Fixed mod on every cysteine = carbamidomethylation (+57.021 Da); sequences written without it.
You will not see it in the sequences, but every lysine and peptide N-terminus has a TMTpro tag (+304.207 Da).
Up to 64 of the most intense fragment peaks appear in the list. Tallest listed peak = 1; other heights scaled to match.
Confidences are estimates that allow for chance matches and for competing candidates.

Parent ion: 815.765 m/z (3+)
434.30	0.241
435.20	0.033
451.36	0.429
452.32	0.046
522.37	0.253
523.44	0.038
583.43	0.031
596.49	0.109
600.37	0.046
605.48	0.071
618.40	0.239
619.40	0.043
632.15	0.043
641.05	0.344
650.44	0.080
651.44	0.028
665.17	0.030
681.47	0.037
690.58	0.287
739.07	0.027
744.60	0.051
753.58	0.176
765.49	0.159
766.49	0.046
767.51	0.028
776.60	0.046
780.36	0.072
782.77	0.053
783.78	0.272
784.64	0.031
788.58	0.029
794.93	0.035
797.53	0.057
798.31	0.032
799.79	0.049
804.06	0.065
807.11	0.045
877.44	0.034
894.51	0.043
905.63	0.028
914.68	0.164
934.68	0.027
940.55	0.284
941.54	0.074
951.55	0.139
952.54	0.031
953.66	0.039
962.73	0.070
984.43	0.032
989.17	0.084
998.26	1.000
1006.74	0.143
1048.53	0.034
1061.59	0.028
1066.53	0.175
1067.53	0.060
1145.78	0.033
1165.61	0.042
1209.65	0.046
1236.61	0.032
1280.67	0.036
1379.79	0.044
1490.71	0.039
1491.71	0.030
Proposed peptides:
- EPSPPQPTAAVDGEDQAK, probability 0.99
Molecular formula: C93[13C]14H171N23[15N]4O37; Calculated monoisotopic mass: 2444.2680 Da; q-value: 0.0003; Protein: Pre-B-cell leukemia transcription factor-interacting protein 1 (Pbxip1, A2VD12); Protein positions: 164-181; Observed mass: 2444.273 Da; Order not fixed by the main ion series: P2-S3, P4-Q6, P7-A9
What each peak is:
451.36,y1
522.37,y2
650.44,y3
765.49,y4
894.51,y5
951.55,y6
1066.53,y7
1165.61,y8
583.43,y8^2
1236.61,y9
753.58,y12^2
914.68,y15^2
1006.74,y17^2
434.30,b1
618.40,b3
940.55,b6
1209.65,b9
605.48,b9^2
1280.67,b10
641.05,b10^2
1379.79,b11
690.58,b11^2
776.60,b13^2
998.26,b17^2
1048.53,y7-H2O
600.37,b3-H2O
596.49,b9-H2O^2
989.17,b17-H2O^2
435.20,b1 M+1
452.32,y1 M+1
523.44,y2 M+1
619.40,b3 M+1
651.44,y3 M+1
766.49,y4 M+1
941.54,b6 M+1
952.54,y6 M+1
1067.53,y7 M+1

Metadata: Species sampled: Rattus norvegicus. Sample conditions: strain: Sprague Dawley; material: supraoptic nucleus (neuronal cell bodies); group: treatments mixed within TMT plex: control and 48 h water deprivation; fraction: 12. The protease here was trypsin. Precursors were fragmented using CID; instrument: Orbitrap Fusion Lumos. Low-resolution MS/MS; allow 0.5 m/z on fragment masses.